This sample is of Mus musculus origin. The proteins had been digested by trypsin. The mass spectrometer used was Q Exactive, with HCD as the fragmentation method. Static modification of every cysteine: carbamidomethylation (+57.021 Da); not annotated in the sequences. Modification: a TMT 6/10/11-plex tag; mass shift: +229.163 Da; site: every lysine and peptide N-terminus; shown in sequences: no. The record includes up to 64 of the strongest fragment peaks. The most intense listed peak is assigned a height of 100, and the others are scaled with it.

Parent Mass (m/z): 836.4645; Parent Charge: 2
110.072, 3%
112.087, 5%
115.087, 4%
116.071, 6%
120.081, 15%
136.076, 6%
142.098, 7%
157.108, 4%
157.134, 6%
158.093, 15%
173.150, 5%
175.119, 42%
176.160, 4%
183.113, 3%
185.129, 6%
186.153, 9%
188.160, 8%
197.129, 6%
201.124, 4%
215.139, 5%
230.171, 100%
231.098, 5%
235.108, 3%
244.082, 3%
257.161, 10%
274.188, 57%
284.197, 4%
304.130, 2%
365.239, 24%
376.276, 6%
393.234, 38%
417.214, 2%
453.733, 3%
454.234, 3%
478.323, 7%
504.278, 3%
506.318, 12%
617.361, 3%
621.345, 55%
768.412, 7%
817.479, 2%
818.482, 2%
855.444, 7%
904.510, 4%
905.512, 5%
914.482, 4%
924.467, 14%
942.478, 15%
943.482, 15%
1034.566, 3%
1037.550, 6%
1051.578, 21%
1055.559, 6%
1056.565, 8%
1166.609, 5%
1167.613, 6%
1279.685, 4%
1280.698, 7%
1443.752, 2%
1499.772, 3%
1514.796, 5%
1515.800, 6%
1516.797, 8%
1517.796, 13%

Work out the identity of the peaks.
175.119 (y1), 274.188 (y2), 504.278 (y4), 617.361 (y5), 817.479 (y7), 904.510 (y8), 1051.578 (y9), 1166.609 (y10), 1279.685 (y11), 393.234 (b1), 506.318 (b2), 621.345 (b3), 768.412 (b4), 855.444 (b5), 942.478 (b6), 1055.559 (b7), 157.108 (y1-H2O), 158.093 (y1-NH3), 257.161 (y2-NH3), 924.467 (b6-H2O), 1037.550 (b7-H2O), 365.239 (a1), 478.323 (a2), 914.482 (a6), 183.113 (int SI-H2O), 197.129 (int IT-H2O), 201.124 (int SI), 215.139 (int IT), 231.098 (int TE), 235.108 (int FS), 112.087 (R-NH3 immonium), 120.081 (F immonium), 136.076 (Y immonium), 230.171 (tag ion), 818.482 (y7 iso1), 905.512 (y8 iso1), 943.482 (b6 iso1), 1167.613 (y10 iso1)

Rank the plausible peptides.
YLDFSSIITEVR
Reliability: 99%

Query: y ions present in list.
y1, y2, y4, y5, y7, y8, y9, y10 and y11.

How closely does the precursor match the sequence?
The theoretical m/z is 836.4614, which gives an error of +3.7 ppm.

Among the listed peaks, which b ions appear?
b1, b2, b3, b4, b5, b6 and b7.